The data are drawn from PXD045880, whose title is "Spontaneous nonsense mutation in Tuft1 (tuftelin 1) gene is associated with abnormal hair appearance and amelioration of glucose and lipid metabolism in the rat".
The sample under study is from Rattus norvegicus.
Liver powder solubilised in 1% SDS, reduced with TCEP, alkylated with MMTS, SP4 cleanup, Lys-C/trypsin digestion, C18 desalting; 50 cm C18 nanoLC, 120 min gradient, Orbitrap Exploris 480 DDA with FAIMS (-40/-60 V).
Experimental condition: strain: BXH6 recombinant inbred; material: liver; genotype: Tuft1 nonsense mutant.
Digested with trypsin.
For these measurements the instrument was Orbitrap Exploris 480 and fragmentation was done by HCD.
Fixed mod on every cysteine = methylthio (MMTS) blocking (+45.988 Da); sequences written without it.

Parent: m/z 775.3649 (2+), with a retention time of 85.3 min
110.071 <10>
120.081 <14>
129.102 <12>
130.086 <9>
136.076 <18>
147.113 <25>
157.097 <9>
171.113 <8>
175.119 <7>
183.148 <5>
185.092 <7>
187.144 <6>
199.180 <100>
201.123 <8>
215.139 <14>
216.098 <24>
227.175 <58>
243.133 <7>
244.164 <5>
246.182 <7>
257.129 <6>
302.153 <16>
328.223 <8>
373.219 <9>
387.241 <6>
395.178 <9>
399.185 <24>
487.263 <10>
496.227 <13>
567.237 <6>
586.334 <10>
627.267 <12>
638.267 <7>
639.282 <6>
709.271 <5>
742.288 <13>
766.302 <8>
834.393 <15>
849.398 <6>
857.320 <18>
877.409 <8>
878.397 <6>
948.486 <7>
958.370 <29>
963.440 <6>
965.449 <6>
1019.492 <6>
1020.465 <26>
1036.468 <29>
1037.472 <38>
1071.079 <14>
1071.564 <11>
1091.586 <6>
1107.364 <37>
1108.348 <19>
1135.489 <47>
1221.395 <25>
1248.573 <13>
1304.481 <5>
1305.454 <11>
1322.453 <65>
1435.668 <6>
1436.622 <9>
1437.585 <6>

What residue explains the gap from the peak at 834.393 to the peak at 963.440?
The peaks are 129.047 apart, matching glutamate (E) with residue mass 129.043.

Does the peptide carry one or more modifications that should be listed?
No modification to report.

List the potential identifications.
IGMIDGECVVNPTR (99%)

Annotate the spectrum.
1135.49  y10
1020.47  y9
302.15  b3
834.39  y7
1248.57  y11
586.33  y5
487.26  y4
1436.62  y13
373.22  y3
171.11  b2
175.12  y1
963.44  y8

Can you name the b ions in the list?
b2 and b3.